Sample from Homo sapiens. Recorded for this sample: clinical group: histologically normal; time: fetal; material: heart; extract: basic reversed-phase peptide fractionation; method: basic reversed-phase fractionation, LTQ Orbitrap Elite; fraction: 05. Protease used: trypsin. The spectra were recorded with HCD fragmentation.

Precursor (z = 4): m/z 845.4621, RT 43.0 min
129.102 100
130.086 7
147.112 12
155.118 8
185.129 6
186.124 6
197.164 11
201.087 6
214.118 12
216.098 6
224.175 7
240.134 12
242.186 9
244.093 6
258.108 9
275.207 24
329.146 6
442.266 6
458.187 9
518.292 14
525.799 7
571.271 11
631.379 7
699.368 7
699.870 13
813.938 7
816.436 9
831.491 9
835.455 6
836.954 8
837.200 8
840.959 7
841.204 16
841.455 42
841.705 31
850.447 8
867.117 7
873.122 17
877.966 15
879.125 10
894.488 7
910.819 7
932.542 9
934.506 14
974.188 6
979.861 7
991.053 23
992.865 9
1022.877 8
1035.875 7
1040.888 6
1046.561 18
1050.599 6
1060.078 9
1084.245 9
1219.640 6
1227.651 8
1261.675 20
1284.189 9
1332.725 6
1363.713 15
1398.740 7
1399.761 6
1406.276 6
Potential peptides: {"KLAEQELIETSERVQLLHSQNTSLINQ[+0.9840]KK": 0.55, "KLAEQELIETSERVQLLHSQNTSLIN[+0.9840]QKK": 0.40}
Precursor neutral mass: 3377.819 Da
Peak labels (best match):
| m/z | ion |
|---|---|
| 147.112 | y1 +K |
| 275.207 | y2 +K |
| 518.292 | y4 +NQ[+0.9840] |
| 631.379 | y5 +I |
| 831.491 | y7 +SL |
| 932.542 | y8 +T |
| 1261.675 | y11 +SQN |
| 1398.740 | y12 +H |
| 699.870 | y12^2+ |
| 1227.651 | y21^2+ |
| 1284.189 | y22^2+ +I |
| 979.861 | y25^3+ +QEL |
| 1022.877 | y26^3+ +E |
| 1046.561 | y27^3+ +A |
| 1084.245 | y28^3+ +L |
| 242.186 | b2 +KL |
| 442.266 | b4 +AE |
| 699.368 | b6 +QE |
| 813.938 | b14^2+ |
| 877.966 | b15^2+ +Q |
| 934.506 | b16^2+ +L |
| 991.053 | b17^2+ +L |
| 816.436 | b21^3+ |
| 879.125 | b23^3+ +TS |
| 129.102 | y1-H2O |
| 130.086 | y1-NH3 |
| 1060.078 | y18-H2O^2+ |
| 224.175 | b2-H2O |
| 840.959 | prec-H2O^4+ |
| 841.204 | prec-NH3^4+ |
| 185.129 | internal LA |
| 201.087 | internal AE |
| 216.098 | internal SQ |
| 244.093 | internal NQ[+0.9840] |
| 258.108 | internal EQ |
| 329.146 | internal AEQ |
| 458.187 | internal AEQE |
| 841.455 | prec-NH3^4+ isotope |
| 841.705 | prec-NH3^4+ 2nd isotope |